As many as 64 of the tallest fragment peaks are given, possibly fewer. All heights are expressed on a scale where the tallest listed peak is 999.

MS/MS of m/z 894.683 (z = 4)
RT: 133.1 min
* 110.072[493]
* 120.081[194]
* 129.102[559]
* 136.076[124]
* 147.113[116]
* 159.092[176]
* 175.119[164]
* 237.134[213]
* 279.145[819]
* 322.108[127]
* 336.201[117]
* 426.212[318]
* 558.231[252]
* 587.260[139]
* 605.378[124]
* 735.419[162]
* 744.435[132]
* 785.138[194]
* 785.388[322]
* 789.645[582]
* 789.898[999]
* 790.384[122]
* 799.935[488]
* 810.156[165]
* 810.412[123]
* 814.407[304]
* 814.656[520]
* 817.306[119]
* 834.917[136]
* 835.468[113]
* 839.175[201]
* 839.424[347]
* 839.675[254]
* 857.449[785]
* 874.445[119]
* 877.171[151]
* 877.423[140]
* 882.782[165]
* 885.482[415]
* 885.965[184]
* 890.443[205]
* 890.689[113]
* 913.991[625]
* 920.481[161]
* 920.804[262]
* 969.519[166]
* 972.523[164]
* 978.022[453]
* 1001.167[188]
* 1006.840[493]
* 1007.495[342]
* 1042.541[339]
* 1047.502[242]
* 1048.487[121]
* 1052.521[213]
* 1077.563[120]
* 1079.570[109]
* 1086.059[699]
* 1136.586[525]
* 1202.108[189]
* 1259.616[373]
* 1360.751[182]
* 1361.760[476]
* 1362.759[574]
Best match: AC[Trioxidation]VVHGSDLKDMTSEQLDEILRDHTEIVFAR [probable, 85%]
Mods: trioxidation on C2
Molecular formula: C150H243N43O54S2
Explained intensity: 52%
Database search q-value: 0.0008
Source protein: Sodium/potassium-transporting ATPase subunit alpha-2 (Atp1a2, Q6PIE5)
Residues: 659-689
Protein's organism: Mus musculus
Peaks accounted for: 857.449 y_14^2; 1086.059 y_18^2; 913.991 y_15^2; 1136.586 y_19^2; 814.656 y_28^4+i; 1006.840 y_26^3; 110.072 Imm-H; 799.935 y_13^2; 978.022 y_16^2; 1259.616 y_21^2; 839.424 y_29^4+i; 1042.541 y_17^2; 814.407 y_28^4; 839.675 y_29^4+2i; 558.231 b_5; 1052.521 y_27^3; 237.134 VH internal; 839.175 y_29^4; 120.081 Imm-F; 1202.108 y_20^2; 969.519 y_16-NH3^2; 882.782 y_22^3; 972.523 y_8; 175.119 y_1; 735.419 y_12^2; 920.481 y_23^3; 587.260 b_11^2; 322.108 b_3; 605.378 y_5; 817.306 b_8; 336.201 VVH internal; 835.468 y_7

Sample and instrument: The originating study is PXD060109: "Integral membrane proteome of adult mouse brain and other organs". The sample was obtained from Mus musculus. Recorded for this sample: genotype: wild type; material: forebrain; extract: integral membrane fraction (carbonate-extracted); time: adult. Digested with trypsin.